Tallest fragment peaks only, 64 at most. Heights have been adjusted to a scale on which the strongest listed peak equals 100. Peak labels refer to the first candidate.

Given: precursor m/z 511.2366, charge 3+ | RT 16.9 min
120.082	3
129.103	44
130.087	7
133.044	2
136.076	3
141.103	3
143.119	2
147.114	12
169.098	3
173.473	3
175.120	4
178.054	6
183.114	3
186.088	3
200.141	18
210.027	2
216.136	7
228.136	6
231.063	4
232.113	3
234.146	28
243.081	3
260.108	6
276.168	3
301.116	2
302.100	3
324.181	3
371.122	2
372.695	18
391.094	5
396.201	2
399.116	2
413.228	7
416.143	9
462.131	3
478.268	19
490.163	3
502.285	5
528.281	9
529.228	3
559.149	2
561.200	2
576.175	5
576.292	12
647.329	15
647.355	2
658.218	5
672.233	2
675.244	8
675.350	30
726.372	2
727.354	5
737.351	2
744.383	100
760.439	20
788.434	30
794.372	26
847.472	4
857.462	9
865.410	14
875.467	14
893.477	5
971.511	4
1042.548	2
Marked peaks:
- 175.120: y1 +R
- 276.168: y2 +T
- 413.228: y3 +H
- 576.292: y4 +Y
- 647.329: y5 +A
- 744.383: y6 +P
- 372.695: y6^2+
- 857.462: y7 +I
- 971.511: y8 +N
- 1042.548: y9 +A
- 260.108: b2 +VC[+57.0215]
- 490.163: b4 +N[+0.9840]D
- 561.200: b5 +A
- 675.244: b6 +N
- 396.201: y3-NH3
- 726.372: y6-H2O
- 727.354: y6-NH3
- 658.218: b6-NH3
- 232.113: a2
- 301.116: int. DAN
- 302.100: int. N[+0.9840]DA
- 391.094: int. C[+57.0215]N[+0.9840]D
- 416.143: int. N[+0.9840]DAN
- 462.131: int. C[+57.0215]N[+0.9840]DA
- 133.044: immonium C(cam)
- 136.076: immonium Y
Plausible peptides:
1. VC[+57.0215]N[+0.9840]DANIPAYHTR [95%]
Formula: C64H98N20O22S; Monoisotopic mass: 1530.6885 Da; Precursor error: -0.4 ppm; Explained intensity: 40%; Backbone bonds with an ion: 10 of 12; Protein match: Glutamate-1-semialdehyde 2,1-aminomutase (hemL, Q1Q3G1); Position in protein: 367-379; Species: Kuenenia stuttgartiensis; Residues whose order the peaks leave open: V1-C2, N3-D4

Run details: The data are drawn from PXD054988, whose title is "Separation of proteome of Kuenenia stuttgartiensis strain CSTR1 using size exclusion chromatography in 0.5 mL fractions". Sample species: Candidatus Kuenenia stuttgartensis. Sample details: run type: fraction series; strain: CSTR1; material: cell extract; extract: size exclusion fraction F17 (0.5 mL); fraction: F17. The proteins were cleaved with trypsin. Instrument: Orbitrap Fusion, HCD.